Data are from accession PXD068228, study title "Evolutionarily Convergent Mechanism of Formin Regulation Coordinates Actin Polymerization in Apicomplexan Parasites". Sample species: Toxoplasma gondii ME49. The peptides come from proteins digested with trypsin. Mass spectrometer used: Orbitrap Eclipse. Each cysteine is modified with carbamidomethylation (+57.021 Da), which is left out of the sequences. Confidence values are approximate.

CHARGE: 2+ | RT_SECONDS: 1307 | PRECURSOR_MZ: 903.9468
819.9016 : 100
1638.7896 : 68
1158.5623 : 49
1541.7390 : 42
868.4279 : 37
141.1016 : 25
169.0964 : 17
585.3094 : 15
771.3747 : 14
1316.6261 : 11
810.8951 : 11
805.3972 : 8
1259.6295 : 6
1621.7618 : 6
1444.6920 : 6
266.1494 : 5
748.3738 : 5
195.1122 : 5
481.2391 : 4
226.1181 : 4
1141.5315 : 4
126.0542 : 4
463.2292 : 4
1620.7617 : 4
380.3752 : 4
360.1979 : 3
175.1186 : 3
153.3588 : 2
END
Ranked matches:
* APPPQGTPQQGYPQGGAR [confident, 99%]
PTMs: none | Chemical formula: C78H119N25O25 | Monoisotopic mass: 1805.8809 Da | Mass error: -1.0 ppm | Share of listed intensity explained: 95% | Backbone bonds with an ion: 11 of 17 | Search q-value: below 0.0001 | Observed mass: 1805.879 Da | Stretches of unproven order: G6-T7, P8-Q10, P13-Q14, G15-A17
Assignments:
- 175.1186: y1 +R
- 360.1979: y4 +GGA
- 585.3094: y6 +PQ
- 748.3738: y7 +Y
- 805.3972: y8 +G
- 1158.5623: y11 +PQQ
- 1316.6261: y13 +GT
- 1444.6920: y14 +Q
- 1541.7390: y15 +P
- 771.3747: y15^2+
- 1638.7896: y16 +P
- 819.9016: y16^2+
- 868.4279: y17^2+ +P
- 169.0964: b2 +AP
- 266.1494: b3 +P
- 1141.5315: y11-NH3
- 1621.7618: y16-NH3
- 810.8951: y16-H2O^2+
- 141.1016: a2
- 195.1122: int PP
- 226.1181: int PQ
- 481.2391: int PPQGT